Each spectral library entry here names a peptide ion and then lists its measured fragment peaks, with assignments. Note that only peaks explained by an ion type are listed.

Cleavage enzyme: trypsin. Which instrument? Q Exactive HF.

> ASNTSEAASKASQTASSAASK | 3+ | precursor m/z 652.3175
129.102 100 y1-H2O
130.086 15 y1-NH3
131.081 10 a2
143.081 7 int AA
147.113 23 y1
159.076 13 b2
171.076 14 int TS-H2O
188.103 8 int NT-CO
189.087 6 int TS
198.088 9 int NT-H2O
199.071 7 int SE-H2O
202.082 7 int SN
216.099 18 int NT
216.135 22 y2-H2O
217.082 12 int SE
230.114 5 int QT
234.145 25 y2
288.118 14 int SEA
305.182 14 y3
356.155 6 b4-H2O
359.157 6 int SEAA
376.219 8 y4
463.249 9 y5
550.282 22 y6
568.800 5 y12^2
621.323 16 y7
722.366 17 y8
833.397 6 y9-NH3
841.912 5 y18^2
850.421 8 y9
919.444 5 y10-H2O
937.456 21 y10
990.489 6 y11-H2O
1136.586 7 y12
1223.623 6 y13
Probability: 99%

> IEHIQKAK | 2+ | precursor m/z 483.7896
129.102 100 y1-H2O
130.086 24 y1-NH3
147.112 27 y1
200.140 5 y2-H2O
201.123 5 y2-NH3
215.139 20 a2
218.150 14 y2
243.132 5 b2
328.197 5 int QKA
346.244 9 y3
362.184 8 b3-H2O
362.725 15 y6^2
379.209 7 int HIQ
380.193 33 b3
418.245 7 y7-H2O^2
441.280 6 int IQKA
456.294 10 y4-H2O
457.275 11 y4-NH3
474.302 15 y4
507.303 6 int HIQK
587.387 20 y5
724.448 16 y6
Probability: 99%